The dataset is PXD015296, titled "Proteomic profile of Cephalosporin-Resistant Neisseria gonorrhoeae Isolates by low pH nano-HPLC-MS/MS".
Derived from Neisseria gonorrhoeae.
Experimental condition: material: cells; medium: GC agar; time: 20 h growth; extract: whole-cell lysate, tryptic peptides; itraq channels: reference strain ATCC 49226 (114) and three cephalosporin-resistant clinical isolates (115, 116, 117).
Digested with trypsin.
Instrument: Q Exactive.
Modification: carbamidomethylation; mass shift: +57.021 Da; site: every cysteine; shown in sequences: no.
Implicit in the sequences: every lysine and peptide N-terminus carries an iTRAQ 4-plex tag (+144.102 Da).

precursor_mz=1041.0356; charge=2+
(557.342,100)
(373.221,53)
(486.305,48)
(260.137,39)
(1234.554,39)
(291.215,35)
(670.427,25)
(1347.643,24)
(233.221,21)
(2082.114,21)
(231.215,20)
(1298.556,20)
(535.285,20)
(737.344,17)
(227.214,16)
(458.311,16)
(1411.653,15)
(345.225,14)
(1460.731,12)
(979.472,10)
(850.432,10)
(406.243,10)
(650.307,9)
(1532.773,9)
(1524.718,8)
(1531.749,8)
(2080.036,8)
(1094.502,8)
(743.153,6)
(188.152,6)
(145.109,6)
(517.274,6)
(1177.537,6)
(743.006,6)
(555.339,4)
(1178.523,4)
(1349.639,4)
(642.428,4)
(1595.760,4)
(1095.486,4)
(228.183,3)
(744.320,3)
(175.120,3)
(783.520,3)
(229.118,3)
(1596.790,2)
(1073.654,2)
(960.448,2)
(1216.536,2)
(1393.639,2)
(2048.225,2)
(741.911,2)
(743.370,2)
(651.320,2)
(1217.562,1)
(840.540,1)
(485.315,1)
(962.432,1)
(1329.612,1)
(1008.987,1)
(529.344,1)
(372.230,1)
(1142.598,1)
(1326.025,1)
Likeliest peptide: DIIAILGM(ox)DELSDEDK (prob. 99%)
PTMs: oxidation on M8
Molecular formula: C83[13C]6H149N19[15N]2O33S
Calculated mass: 2080.0489 Da
Mass error: +3.7 ppm
Intensity explained: 74%
Cleavages seen: 15 of 15
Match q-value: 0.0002
Source protein: ATP synthase subunit beta (atpD, Q5F4Z0)
Measured neutral mass: 2080.057 Da
Residues the ladder does not order: none
Fragment annotation:
145.109 whole tag
260.137 b1
291.215 y1
345.225 a2
373.221 b2
406.243 y2
458.311 a3
486.305 b3
517.274 y3-H2O
529.344 a4
535.285 y3
557.342 b4
642.428 a5
650.307 y4
670.427 b5
737.344 y5
840.540 b7
850.432 y6
979.472 y7
1094.502 y8
1177.537 y9-CH4SO
1234.554 y10-CH4SO
1298.556 y10
1347.643 y11-CH4SO
1393.639 y11-H2O
1460.731 y12-CH4SO
1524.718 y12
1595.760 y13